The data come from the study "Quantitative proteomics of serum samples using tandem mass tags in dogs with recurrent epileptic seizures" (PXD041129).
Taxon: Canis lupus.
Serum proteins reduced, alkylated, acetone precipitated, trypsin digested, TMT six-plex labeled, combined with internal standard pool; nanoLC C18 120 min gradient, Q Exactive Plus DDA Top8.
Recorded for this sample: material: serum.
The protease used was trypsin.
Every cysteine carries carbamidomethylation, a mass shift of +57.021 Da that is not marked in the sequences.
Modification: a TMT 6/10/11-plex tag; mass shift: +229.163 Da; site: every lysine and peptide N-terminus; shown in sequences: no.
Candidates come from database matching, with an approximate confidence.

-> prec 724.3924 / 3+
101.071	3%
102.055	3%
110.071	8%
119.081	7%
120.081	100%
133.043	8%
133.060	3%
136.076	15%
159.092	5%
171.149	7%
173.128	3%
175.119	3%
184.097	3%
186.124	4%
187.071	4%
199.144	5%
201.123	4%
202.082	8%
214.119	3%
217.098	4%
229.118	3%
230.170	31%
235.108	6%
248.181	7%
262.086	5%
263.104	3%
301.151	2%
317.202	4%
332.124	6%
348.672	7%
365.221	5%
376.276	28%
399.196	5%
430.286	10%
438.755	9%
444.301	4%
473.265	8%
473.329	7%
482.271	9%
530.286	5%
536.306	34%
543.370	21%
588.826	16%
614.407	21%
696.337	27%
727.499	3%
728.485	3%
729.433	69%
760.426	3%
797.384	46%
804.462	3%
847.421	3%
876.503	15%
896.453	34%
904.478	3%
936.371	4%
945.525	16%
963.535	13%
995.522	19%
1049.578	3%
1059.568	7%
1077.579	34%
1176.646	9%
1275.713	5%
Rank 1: SLLADFSNVVVTCCK - almost certain
Error: +1.0 ppm
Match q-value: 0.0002
Protein: Afamin (AFM, A0A8I3NCZ8)
Position in protein: 568-582
Observed mass: 2170.155 Da
Order taken from the database: none
Fragment ions: 376.28 [y1], 536.31 [y2], 696.34 [y3], 348.67 [y3^2+], 797.38 [y4], 399.20 [y4^2+], 896.45 [y5], 995.52 [y6], 317.20 [b1], 430.29 [b2], 543.37 [b3], 614.41 [b4], 729.43 [b5], 876.50 [b6], 963.54 [b7], 1077.58 [b8], 1176.65 [b9], 1275.71 [b10], 945.53 [b7-H2O], 1059.57 [b8-H2O], 1049.58 [a8], 171.15 [internal-VV-CO], 173.13 [internal-VT-CO], 186.12 [internal-NV-CO], 187.07 [internal-AD], 199.14 [internal-VV], 201.12 [internal-VT], 202.08 [internal-SN], 214.12 [internal-NV], 217.10 [internal-FS-H2O], 235.11 [internal-FS], 262.09 [internal-TC], 263.10 [internal-DF], 301.15 [internal-SNV], 120.08 [Imm-F], 133.04 [Imm-C(cam)], 230.17 [tag ion]